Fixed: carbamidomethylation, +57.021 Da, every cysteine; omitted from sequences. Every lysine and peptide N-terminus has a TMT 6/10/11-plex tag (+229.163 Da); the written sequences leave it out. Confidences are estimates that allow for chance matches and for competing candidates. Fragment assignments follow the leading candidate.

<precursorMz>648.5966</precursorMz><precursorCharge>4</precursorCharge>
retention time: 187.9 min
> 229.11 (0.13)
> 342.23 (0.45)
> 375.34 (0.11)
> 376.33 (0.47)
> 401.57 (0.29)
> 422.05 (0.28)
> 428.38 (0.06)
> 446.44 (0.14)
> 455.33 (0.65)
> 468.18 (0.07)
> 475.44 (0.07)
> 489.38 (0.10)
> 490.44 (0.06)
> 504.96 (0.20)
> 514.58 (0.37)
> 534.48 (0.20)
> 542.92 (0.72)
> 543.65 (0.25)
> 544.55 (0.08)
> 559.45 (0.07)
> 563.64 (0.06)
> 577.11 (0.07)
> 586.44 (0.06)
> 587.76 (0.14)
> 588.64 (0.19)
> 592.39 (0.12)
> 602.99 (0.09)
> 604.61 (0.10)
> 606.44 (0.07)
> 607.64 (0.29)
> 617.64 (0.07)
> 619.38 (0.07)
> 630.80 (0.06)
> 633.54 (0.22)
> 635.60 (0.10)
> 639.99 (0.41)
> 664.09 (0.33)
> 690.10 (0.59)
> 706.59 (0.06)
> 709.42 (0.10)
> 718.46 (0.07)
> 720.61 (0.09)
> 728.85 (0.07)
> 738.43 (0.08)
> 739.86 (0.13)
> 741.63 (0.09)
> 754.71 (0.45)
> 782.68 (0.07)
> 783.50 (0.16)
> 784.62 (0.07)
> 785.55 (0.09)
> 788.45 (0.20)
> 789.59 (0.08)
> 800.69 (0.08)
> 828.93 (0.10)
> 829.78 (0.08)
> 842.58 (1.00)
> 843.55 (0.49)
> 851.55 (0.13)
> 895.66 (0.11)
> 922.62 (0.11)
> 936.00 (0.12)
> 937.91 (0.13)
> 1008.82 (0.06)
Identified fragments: 376.33: y1, 489.38: y2, 514.58: y7^2+, 542.92: y8^2+, 586.44: b4, 633.54: b10^2+, 664.09: y10^2+, 690.10: b11^2+, 720.61: y11^2+, 754.71: b12^2+, 788.45: b6, 789.59: b6 13C, 800.69: y12^2+, 828.93: y13^2+, 937.91: y15^2+
Proposed sequence: DAAVMAFGCILEGPEPSQLK
Confidence: 99%
PTMs: only the fixed ones | Calculated mass: 2590.3541 Da | Error: +1.2 ppm | Share of listed intensity explained: 33% | Backbone bonds with an ion: 12 of 19 | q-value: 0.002 | Taxon: Homo sapiens | Residues the ladder does not order: D1-V4, P14-Q18

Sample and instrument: Source species: Homo sapiens. Sample details: run type: fraction series; strain: Jurkat; material: cells; health: T-cell acute lymphoblastic leukemia cell line; time: 4 hours; tmt channels: vehicle (DMSO) x3, ALV1 1 µM, ALV2 1 µM; fraction: 17. Digested with trypsin. The fragmentation method was CID, and the measurements were made on Orbitrap Fusion Lumos. Expect fragment mass errors of up to 0.5 m/z.